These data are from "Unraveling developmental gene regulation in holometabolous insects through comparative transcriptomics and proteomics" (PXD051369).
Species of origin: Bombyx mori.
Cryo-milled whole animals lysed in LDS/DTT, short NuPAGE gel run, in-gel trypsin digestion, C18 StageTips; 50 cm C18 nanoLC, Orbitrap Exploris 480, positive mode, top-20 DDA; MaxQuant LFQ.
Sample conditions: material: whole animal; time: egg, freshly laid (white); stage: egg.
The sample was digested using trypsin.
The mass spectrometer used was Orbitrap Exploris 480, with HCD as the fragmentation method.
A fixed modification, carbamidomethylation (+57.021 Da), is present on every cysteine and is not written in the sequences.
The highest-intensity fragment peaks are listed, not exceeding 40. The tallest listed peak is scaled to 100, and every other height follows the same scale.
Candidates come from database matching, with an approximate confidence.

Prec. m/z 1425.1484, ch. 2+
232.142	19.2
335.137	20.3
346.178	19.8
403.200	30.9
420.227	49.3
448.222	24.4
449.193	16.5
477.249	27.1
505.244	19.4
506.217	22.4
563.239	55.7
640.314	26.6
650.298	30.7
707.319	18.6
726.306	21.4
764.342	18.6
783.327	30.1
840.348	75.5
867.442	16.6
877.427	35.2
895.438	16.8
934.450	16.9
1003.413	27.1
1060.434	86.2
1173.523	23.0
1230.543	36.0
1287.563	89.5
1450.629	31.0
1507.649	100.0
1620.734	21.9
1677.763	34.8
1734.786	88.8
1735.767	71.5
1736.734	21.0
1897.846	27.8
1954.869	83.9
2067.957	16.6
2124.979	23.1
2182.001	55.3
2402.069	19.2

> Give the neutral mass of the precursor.
With 1.00728 as the proton mass, (m/z − 1.00728) × 2 = 2848.282 Da.

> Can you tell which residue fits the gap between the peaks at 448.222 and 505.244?
Here the gap is 57.022, a match for glycine (G) with its residue mass of 57.021.

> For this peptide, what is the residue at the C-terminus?
The residue is arginine (R).

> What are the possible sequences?
* GYGGLGYGGLGYGGLGYGGLGYGGYGGGCGR	near certain, 99%

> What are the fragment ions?
y16	1507.649
y14	1287.563
y19	1734.786
y11	1060.434
y21	1954.869
y9	840.348
y6	563.239
y24	2182.001
a5	420.227
y13	1230.543
b10-18	877.427
y18	1677.763
y15	1450.629
b7-18	650.298
y8	783.327
y20	1897.846
a6	477.249
y10	1003.413
b5	448.222
y23	2124.979
y12	1173.523
y5	506.217
y17	1620.734
y7	726.306
b4	335.137
b6	505.244
y26	2402.069
y2	232.142
b9-18	764.342
b8-18	707.319
b11-18	934.450
b10	895.438
a10	867.442
y22	2067.957
y4	449.193

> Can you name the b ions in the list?
b4, b5, b6 and b10.